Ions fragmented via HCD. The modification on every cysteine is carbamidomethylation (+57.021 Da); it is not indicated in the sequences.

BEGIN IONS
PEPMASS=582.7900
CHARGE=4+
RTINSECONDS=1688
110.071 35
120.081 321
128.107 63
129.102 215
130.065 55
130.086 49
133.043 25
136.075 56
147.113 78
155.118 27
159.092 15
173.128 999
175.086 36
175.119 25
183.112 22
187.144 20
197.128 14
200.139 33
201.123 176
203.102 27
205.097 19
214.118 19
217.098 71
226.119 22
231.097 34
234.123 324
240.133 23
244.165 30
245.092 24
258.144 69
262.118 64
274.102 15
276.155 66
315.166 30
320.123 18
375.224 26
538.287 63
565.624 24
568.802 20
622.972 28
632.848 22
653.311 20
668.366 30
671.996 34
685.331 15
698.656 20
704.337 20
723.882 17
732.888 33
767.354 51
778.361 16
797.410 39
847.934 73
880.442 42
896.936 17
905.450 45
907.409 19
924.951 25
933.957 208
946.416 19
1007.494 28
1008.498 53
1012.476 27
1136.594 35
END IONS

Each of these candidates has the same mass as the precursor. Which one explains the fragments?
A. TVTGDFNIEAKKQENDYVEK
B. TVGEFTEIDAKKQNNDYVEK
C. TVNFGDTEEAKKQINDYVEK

Answer: C (TVNFGDTEEAKKQINDYVEK). Count of matched b and y ions: 8 for A, 8 for B and 23 for C.

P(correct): 99%
Peaks accounted for: y1 147.11, y2 276.16, y3 375.22, y4 538.29, y5 653.31, y6 767.35, y7 880.44, y8 1008.50, y9 1136.59, y9^2 568.80, y10^2 632.85, y11^2 668.37, y12^2 732.89, y13^2 797.41, y14^2 847.93, y14^3 565.62, y15^2 905.45, y16^2 933.96, y16^3 622.97, y17^2 1007.49, y17^3 672.00, b2 201.12, b3 315.17, y1-H2O 129.10, y1-NH3 130.09, y2-H2O 258.14, y12-H2O^2 723.88, y15-NH3^2 896.94, y16-H2O^2 924.95, b2-H2O 183.11, a2 173.13, AK internal 200.14, TE-CO internal 203.10, FG internal 205.10, VN internal 214.12, TE internal 231.10, NF-CO internal 234.12, NF internal 262.12, GDT internal 274.10, FGD internal 320.12, imm(F) 120.08, imm(Y) 136.08